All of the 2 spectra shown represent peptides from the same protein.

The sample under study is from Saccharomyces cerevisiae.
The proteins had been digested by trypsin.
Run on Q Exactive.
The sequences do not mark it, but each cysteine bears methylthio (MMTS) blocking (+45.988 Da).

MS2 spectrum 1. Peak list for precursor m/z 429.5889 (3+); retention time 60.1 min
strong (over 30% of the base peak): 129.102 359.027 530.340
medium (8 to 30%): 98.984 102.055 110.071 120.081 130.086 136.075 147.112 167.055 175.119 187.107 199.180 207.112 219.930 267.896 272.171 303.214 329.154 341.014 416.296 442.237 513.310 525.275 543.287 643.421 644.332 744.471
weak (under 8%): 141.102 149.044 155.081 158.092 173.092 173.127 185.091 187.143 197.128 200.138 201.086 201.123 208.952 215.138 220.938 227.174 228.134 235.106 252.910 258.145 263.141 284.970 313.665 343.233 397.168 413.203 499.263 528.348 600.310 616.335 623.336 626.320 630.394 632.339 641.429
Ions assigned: y1-17 at 158.092; y1 at 175.119; y3-17(2+) at 200.138; b5-18(2+) at 263.141; y2 at 303.214; b6-18(2+) at 313.665; b3 at 329.154; y3 at 416.296; b4 at 442.237; y4-17 at 513.310; b5-18 at 525.275; y4 at 530.340; b5 at 543.287; a6 at 616.335; b6-18 at 626.320; y5 at 643.421; b6 at 644.332; y6 at 744.471
Leading candidate: RGDLTTLNLKR (0.99)

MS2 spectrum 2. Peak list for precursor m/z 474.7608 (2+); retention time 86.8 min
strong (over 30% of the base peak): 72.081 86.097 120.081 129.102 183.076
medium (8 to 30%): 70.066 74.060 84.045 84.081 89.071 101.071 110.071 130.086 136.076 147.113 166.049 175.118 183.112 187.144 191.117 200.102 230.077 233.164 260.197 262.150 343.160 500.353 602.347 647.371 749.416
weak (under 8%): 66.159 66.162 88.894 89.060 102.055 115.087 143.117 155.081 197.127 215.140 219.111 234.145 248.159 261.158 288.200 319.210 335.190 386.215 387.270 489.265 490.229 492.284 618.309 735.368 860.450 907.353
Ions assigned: imm Q-17 at 84.045; imm K-17 at 84.081; imm L/I at 86.097; imm Q at 101.071; imm F at 120.081; y1-18 at 129.102; y1-17 at 130.086; y1 at 147.113; b2-17 at 183.076; b2 at 200.102; int ND at 230.077; int FL-28 at 233.164; y2 at 260.197; int FL at 261.158; int LND at 343.160; y4 at 489.265; int FLND at 490.229; y5 at 602.347; y6 at 749.416; y7-17 at 860.450
Leading candidate: AQFLNDLK (0.99)

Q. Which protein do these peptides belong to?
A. E3 ubiquitin-protein ligase UBR1 (UBR1, P19812).